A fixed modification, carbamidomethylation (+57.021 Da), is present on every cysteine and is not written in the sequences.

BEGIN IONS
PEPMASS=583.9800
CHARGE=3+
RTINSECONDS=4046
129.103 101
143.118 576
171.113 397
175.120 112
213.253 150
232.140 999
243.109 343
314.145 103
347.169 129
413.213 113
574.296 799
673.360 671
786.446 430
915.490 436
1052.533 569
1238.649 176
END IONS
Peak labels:
| m/z | ion |
|---|---|
| 175.120 | y1 |
| 232.140 | y2 |
| 347.169 | y3 |
| 574.296 | y6 |
| 673.360 | y7 |
| 786.446 | y8 |
| 915.490 | y9 |
| 1052.533 | y10 |
| 1238.649 | y12 |
| 171.113 | b2 |
| 413.213 | b4 |
| 143.118 | a2 |
| 243.109 | int NQ |
| 314.145 | int ANQ |
Sequence: VANQVSVHEIVGAVDGR
Estimated probability: 99%
Formula: C74H124N24O25
Share of listed intensity explained: 96%
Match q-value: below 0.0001
From protein: Ribose-phosphate diphosphokinase (NMQ05_06000, A0ACD4B9B2)
Location: 226-242
Residues the ladder does not order: V1-A2, N3-Q4, S6-V7, G12-V14

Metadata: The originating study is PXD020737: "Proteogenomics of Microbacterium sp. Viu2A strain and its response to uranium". In terms of species, the sample is from Microbacterium sp. Recorded for this sample: strain: Viu2A. The digest was prepared with trypsin. Measurements were performed with Q Exactive HF as the instrument.